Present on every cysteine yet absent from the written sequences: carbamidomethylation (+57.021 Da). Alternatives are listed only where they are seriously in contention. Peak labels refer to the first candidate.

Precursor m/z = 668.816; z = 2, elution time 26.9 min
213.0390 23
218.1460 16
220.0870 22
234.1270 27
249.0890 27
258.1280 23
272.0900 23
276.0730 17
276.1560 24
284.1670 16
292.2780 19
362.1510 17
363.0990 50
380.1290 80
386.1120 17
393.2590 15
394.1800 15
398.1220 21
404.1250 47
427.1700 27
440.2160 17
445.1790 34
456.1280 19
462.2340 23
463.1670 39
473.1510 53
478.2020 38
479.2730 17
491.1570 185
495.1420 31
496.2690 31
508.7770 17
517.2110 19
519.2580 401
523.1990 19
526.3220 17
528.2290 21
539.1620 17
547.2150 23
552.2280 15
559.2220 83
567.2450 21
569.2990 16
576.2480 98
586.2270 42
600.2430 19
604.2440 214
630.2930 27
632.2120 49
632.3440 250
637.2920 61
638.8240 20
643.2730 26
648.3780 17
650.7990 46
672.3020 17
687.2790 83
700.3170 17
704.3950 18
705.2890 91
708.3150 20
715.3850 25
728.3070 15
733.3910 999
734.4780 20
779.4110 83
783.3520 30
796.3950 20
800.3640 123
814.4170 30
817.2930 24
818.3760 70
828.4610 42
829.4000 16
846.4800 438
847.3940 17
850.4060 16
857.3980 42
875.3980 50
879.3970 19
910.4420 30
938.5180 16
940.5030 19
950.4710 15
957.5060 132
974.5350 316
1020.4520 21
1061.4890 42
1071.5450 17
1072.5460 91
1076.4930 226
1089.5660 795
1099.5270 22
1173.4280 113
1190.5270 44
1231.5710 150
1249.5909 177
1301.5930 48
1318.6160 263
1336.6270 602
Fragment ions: 276.1560: y(2) +EK, 462.2340: y(3) +W, 519.2580: y(4) +G, 632.3440: y(5) +L, 733.3910: y(6) +T, 846.4800: y(7) +L, 974.5350: y(8) +Q, 1089.5660: y(9) +D, 1249.5909: y(10) +C, 363.0990: b(3) +SCD, 491.1570: b(4) +Q, 604.2440: b(5) +L, 705.2890: b(6) +T, 818.3760: b(7) +L, 875.3980: b(8) +G, 1061.4890: b(9) +W, 1190.5270: b(10) +E, 715.3850: y(6)-H2O, 828.4610: y(7)-H2O, 957.5060: y(8)-NH3, 1071.5450: y(9)-H2O, 1072.5460: y(9)-NH3, 1231.5710: y(10)-H2O, 473.1510: b(4)-H2O, 586.2270: b(5)-H2O, 687.2790: b(6)-H2O, 800.3640: b(7)-H2O, 857.3980: b(8)-H2O, 463.1670: a(4), 576.2480: a(5), 1336.6270: precursor, 404.1250: CDQ internal, 517.2110: CDQL internal
Candidates, best first:
#1 SCDQLTLGWEK (confidence 99%)
Modified residues: only the fixed ones | Elemental formula: C57H89N15O20S | Intensity explained: 72% | Bond coverage: 10 of 10 | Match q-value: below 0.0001 | Neutral mass: 1335.617 Da

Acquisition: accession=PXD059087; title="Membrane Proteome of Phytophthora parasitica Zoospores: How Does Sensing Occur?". Organism of origin: Phytophthora nicotianae. The proteins had been digested by trypsin. Instrument for these spectra: timsTOF Pro.